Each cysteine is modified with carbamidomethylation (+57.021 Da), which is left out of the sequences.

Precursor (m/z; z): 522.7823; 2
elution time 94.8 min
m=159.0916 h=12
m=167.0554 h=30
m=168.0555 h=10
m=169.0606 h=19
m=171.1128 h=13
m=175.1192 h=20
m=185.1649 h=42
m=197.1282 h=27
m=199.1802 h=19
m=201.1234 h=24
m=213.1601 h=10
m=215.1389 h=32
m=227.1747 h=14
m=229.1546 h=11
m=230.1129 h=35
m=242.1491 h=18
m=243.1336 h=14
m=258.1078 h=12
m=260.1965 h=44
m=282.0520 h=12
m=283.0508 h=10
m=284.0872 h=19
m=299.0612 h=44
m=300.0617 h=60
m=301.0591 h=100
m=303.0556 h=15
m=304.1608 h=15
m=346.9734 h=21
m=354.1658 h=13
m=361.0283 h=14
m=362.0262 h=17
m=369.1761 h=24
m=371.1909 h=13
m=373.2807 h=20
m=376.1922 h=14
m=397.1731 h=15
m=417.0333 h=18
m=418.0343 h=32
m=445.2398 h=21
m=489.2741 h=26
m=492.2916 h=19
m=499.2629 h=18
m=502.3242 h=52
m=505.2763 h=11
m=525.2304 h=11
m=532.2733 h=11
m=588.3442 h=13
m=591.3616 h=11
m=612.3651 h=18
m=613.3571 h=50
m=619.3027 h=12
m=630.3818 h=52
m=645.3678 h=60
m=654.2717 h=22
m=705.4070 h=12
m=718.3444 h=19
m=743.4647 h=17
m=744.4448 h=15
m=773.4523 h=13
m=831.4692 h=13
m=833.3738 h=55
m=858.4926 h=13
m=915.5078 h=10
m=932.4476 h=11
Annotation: 260.1965: y2 +LK, 373.2807: y3 +L, 502.3242: y4 +E, 630.3818: y5 +Q, 743.4647: y6 +L, 858.4926: y7 +D, 915.5078: y8 +G, 612.3651: y5-H2O, 613.3571: y5-NH3, 169.0606: b2-H2O, 284.0872: b3-H2O, 397.1731: b4-H2O, 525.2304: b5-H2O, 654.2717: b6-H2O, 371.1909: internal LQE
Candidates, best first: {"EGDLQELLK": 0.99}
PTMs: none | Molecular formula: C45H77N11O17 | Error: +0.2 ppm | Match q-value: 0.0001 | Protein match: NADH-quinone oxidoreductase subunit C/D 1 (nuoC1, O66826) | Residues: 6-14 | Taxon: Aquifex aeolicus | Observed mass: 1043.550 Da | Order not shown by the fragments: L8-K9

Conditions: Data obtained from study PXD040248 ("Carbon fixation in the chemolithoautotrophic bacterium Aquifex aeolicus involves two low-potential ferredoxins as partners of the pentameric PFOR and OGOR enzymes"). Source species: Aquifex aeolicus. Sample details: strain: VF5; material: cells; medium: SME mineral medium with thiosulfate under H2/CO2; time: late exponential phase; extract: total protein extract (5% SDS), S-Trap digestion. Peptides were produced with trypsin as the protease. Precursors were fragmented using HCD; instrument: Q Exactive.